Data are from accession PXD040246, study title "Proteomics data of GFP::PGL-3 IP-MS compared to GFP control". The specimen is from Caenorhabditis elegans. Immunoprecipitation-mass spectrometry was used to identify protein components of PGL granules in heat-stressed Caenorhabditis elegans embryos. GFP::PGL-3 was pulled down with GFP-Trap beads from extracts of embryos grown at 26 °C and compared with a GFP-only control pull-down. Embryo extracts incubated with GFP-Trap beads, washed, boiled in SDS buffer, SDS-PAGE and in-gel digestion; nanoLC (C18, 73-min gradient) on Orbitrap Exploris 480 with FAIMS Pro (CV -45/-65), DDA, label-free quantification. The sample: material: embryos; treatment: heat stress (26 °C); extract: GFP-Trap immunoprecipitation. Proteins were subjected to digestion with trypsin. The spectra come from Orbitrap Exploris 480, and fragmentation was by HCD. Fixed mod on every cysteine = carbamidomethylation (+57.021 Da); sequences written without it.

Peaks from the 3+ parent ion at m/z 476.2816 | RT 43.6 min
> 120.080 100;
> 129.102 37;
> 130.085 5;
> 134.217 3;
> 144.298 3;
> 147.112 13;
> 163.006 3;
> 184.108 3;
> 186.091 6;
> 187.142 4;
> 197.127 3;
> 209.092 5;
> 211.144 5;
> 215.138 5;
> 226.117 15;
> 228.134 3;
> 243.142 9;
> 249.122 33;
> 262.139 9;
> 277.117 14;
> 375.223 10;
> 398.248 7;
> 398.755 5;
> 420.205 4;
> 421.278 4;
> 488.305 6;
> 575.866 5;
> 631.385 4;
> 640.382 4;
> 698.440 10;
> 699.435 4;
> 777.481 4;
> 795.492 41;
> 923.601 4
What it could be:
1) FELNKPPIILDK - confident, 99%
Modifications: none
Chemical formula: C68H111N15O18
Error: -0.1 ppm
Intensity explained: 84%
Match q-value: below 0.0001
Protein: Leucine-Rich Repeat protein (lrr-1, Q19988)
Measured neutral mass: 1425.823 Da
Order not fixed by the main ion series: L3-N4, P7-I8
Peak identities: y1 (147.112) | y2 (262.139) | y3 (375.223) | y4 (488.305) | y6 (698.440) | y7 (795.492) | y7^2+ (398.248) | y8 (923.601) | y10^2+ (575.866) | y11^2+ (640.382) | b2 (277.117) | y1-18 (129.102) | y1-17 (130.085) | y7-18 (777.481) | y11-18^2+ (631.385) | a2 (249.122) | int PI (211.144) | int LN (228.134) | int NK (243.142) | int PPII (421.278) | imm F (120.080)